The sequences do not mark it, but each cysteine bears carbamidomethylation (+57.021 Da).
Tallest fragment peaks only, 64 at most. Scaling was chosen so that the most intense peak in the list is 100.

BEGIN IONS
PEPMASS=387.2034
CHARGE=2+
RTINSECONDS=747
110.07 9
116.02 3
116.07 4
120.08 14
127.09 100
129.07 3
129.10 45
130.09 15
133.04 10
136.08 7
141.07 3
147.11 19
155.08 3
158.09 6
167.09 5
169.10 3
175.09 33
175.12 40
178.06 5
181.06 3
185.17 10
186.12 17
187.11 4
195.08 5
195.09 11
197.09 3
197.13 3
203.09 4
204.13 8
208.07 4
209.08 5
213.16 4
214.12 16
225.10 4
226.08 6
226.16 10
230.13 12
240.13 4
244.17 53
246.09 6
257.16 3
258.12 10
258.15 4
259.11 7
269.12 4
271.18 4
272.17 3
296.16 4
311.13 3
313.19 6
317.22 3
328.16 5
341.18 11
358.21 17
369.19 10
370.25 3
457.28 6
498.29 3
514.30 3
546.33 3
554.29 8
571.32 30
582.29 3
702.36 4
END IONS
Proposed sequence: AMNVNPK (confidence 99%)
Modifications: none
Elemental formula: C32H56N10O10S
Monoisotopic mass: 772.3902 Da
Precursor mass error: +2.7 ppm
Share of listed intensity explained: 39%
Bonds covered: 6 of 6
Protein match: Mitochondria-eating protein (Spata18, Q0P557)
Position in protein: 397-403
Organism: Mus musculus
Interpreted peaks:
129.10 → y1-H2O
130.09 → y1-NH3
147.11 → y1
175.09 → a2
203.09 → b2
226.16 → y2-H2O
244.17 → y2
328.16 → int NVN
341.18 → y3-NH3
358.21 → y3
457.28 → y4
554.29 → y5-NH3
571.32 → y5
702.36 → y6

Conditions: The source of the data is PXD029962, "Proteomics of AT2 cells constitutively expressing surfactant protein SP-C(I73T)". Taxonomy: Mus musculus. Sample conditions: strain: C57BL/6J; material: isolated lung alveolar type 2 cells; genotype: Sftpc I73T knock-in (I73T/CreERT). Digested with trypsin. Run on Q Exactive HF, fragmented with HCD.